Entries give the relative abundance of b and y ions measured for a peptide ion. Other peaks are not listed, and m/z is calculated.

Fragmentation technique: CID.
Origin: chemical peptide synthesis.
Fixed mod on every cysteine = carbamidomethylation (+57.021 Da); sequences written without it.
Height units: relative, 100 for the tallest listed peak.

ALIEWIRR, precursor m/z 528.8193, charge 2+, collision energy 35
<pre>
175.119, 40 y(1)
185.128, 21 b(2)
298.213, 16 b(3)
315.695, 74 y(4) 2+
331.220, 5 y(2)
380.217, 20 y(5) 2+
427.255, 29 b(4)
436.759, 33 y(6) 2+
444.304, 15 y(3)
493.301, 24 y(7) 2+
613.334, 78 b(5)
630.383, 23 y(4)
726.419, 7 b(6)
759.426, 17 y(5)
872.510, 7 y(6)
882.520, 100 b(7)
985.594, 1 y(7)
</pre>

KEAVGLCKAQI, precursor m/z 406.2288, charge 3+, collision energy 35
<pre>
132.102, 10 y(1)
165.095, 1 b(3) 2+
230.150, 1 y(4) 2+
243.140, 3 b(5) 2+
258.145, 1 b(2)
260.160, 2 y(2)
299.682, 29 b(6) 2+
310.165, 16 y(5) 2+
329.182, 13 b(3)
331.198, 3 y(3)
366.707, 4 y(6) 2+
379.697, 18 b(7) 2+
395.218, 7 y(7) 2+
428.250, 5 b(4)
443.744, 3 b(8) 2+
459.293, 9 y(4)
479.263, 8 b(9) 2+
480.271, 3 y(9) 2+
485.272, 29 b(5)
543.292, 100 b(10) 2+
544.792, 6 y(10) 2+
598.356, 10 b(6)
619.323, 29 y(5)
732.407, 1 y(6)
758.387, 1 b(7)
789.429, 1 y(7)
957.519, 1 b(9)
959.534, 1 y(9)
</pre>

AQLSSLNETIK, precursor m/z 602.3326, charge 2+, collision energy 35
<pre>
200.103, 33 b(2)
260.197, 2 y(2)
313.187, 23 b(3)
359.211, 1 y(6) 2+
361.245, 6 y(3)
400.219, 10 b(4)
446.243, 1 y(8) 2+
487.251, 4 b(5)
490.287, 6 y(4)
502.785, 11 y(9) 2+
566.814, 9 y(10) 2+
604.330, 1 y(5)
714.378, 3 b(7)
717.414, 16 y(6)
804.446, 33 y(7)
843.421, 3 b(8)
891.478, 97 y(8)
944.468, 2 b(9)
1004.562, 100 y(9)
1057.552, 6 b(10)
1132.621, 1 y(10)
</pre>